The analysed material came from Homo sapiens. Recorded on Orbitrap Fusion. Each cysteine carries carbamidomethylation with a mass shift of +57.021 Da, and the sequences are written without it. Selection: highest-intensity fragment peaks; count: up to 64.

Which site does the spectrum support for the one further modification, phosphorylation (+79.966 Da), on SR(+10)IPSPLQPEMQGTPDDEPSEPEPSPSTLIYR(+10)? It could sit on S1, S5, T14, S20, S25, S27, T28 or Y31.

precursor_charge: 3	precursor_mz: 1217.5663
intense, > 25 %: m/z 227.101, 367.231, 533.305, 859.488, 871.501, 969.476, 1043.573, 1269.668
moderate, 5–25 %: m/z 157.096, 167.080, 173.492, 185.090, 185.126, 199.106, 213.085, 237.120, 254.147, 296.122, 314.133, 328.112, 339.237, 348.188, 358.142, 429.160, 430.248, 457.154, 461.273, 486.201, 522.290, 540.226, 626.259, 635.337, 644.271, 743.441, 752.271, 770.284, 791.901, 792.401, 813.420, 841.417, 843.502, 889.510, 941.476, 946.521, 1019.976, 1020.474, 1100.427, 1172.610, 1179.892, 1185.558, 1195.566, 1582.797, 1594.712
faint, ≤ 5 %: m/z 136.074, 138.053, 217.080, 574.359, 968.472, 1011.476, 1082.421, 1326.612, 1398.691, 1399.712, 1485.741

The signal assigned to b2 at 254.147 and b3 at 367.231 is compatible with S5 and not with S1. It is S5, and not T14, that fits b7 at 841.417, b8 at 969.476 and b10 at 1195.566. Localization to S5 is in line with b7 at 841.417, b8 at 969.476 and y14 at 1582.797; localization to S20 is not. Assigned site S5: SR(+10)IPS(ph)PLQPEMQGTPDDEPSEPEPSPSTLIYR(+10).

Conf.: 99%
Fragment assignments: 185.126 -> y1, 348.188 -> y2, 461.273 -> y3, 574.359 -> y4, 859.488 -> y7, 430.248 -> y7 2+, 946.521 -> y8, 1043.573 -> y9, 522.290 -> y9 2+, 1172.610 -> y10, 1269.668 -> y11, 635.337 -> y11 2+, 1485.741 -> y13, 1582.797 -> y14, 791.901 -> y14 2+, 1019.976 -> y18 2+, 254.147 -> b2, 367.231 -> b3, 841.417 -> b7, 969.476 -> b8, 1195.566 -> b10, 1326.612 -> b11, 237.120 -> b2-NH3, 533.305 -> b5-H3PO4, 743.441 -> b7-H3PO4, 871.501 -> b8-H3PO4, 1594.712 -> b14-H2O, 339.237 -> a3, 813.420 -> a7, 941.476 -> a8, 157.096 -> internal PS-CO, 167.080 -> internal PS-H2O, 185.090 -> internal PS, 199.106 -> internal TP, 213.085 -> internal PD, 217.080 -> internal SE, 227.101 -> internal PE, 296.122 -> internal TPD-H2O, 314.133 -> internal TPD, 328.112 -> internal PDD, 358.142 -> internal PEM, 429.160 -> internal TPDD, 457.154 -> internal PDDE, 486.201 -> internal QPEM, 540.226 -> internal PSEPE, 644.271 -> internal PEMQGT, 136.074 -> imm Y, 792.401 -> y14 2+ 13C, 1020.474 -> y18 2+ 13C